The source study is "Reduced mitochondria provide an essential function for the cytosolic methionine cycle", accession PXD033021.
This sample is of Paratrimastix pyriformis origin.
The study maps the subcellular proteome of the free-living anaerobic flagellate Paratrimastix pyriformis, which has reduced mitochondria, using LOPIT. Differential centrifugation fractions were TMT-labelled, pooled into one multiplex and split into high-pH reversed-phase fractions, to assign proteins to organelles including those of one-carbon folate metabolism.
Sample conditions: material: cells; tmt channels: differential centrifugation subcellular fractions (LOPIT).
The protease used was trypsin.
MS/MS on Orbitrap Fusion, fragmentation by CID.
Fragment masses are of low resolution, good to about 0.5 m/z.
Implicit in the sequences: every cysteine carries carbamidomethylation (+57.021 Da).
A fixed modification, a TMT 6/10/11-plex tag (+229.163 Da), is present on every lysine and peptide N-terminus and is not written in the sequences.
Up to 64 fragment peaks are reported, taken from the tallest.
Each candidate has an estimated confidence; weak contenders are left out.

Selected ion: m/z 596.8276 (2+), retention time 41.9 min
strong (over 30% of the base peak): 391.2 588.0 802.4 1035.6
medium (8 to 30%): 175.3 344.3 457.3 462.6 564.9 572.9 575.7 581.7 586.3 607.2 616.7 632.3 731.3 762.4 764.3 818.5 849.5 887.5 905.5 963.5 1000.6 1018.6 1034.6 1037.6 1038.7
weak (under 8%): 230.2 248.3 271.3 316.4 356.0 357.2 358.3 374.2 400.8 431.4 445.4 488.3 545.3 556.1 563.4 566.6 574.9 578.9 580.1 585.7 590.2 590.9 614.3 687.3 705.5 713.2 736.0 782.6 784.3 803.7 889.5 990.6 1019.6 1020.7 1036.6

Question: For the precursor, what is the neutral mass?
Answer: The value is 1191.641 Da, the product of (m/z − 1.00728) and 2.

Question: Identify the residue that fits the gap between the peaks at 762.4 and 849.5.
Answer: Observed difference: 87.1. Matching residue: serine (S). Residue mass: 87.0.

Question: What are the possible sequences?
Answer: NSGGSVSSLR
How sure: confident, 99%
Not ruled out: none

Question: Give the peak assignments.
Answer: 175.3: y1, 271.3: y2-NH3, 344.3: b1, 357.2: y3-H2O, 431.4: b2, 445.4: y4-NH3, 488.3: b3, 545.3: b4, 588.0: precursor-H2O++, 614.3: b5-H2O, 632.3: b5, 687.3: y7-H2O, 705.5: y7, 731.3: b6, 762.4: y8, 818.5: b7, 849.5: y9, 887.5: b8-H2O, 905.5: b8, 990.6: a9, 1000.6: b9-H2O, 1018.6: b9, 1019.6: b9 isotope